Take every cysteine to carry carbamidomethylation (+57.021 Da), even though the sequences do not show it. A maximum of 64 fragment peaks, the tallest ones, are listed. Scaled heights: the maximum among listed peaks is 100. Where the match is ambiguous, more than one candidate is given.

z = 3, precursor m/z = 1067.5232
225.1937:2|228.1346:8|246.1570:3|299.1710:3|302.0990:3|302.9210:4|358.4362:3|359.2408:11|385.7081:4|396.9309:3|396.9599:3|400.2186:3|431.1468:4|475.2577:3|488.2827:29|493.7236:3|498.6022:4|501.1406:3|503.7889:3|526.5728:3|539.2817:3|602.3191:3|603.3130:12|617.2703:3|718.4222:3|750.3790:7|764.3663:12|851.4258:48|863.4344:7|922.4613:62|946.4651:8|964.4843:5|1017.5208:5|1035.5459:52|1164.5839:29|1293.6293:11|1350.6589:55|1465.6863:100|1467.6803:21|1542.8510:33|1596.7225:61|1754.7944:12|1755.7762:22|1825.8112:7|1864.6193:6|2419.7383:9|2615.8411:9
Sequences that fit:
1) VIFDMTGVTALNIASAMN(deam)GEELATFDELAR (99%)
Calculated monoisotopic mass: 3199.5417 Da | Error: +1.9 ppm | Explained intensity: 79% | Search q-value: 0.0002 | Protein: Chemotaxis protein CheX (cheX, A0A0B7GUY3) | Precursor neutral mass: 3199.548 Da
Assigned peaks:
LN internal: 228.1346
y2: 246.1570
ALN internal: 299.1710
N(deam)GE internal: 302.0990
y3: 359.2408
TALN internal: 400.2186
b4: 475.2577
y4: 488.2827
y5: 603.3130
y6: 750.3790
b7: 764.3663
y7: 851.4258
b8: 863.4344
y8: 922.4613
b9-18: 946.4651
b9: 964.4843
b10-18: 1017.5208
y9: 1035.5459
y10: 1164.5839
y11: 1293.6293
y12: 1350.6589
y13: 1465.6863
y14: 1596.7225
y16: 1754.7944
y17: 1825.8112

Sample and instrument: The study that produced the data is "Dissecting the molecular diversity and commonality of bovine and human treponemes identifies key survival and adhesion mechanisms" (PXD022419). The sample: organism: Treponema phagedenis; material: cell pellet. The protease used was trypsin. The experiment used Q Exactive as its mass spectrometer.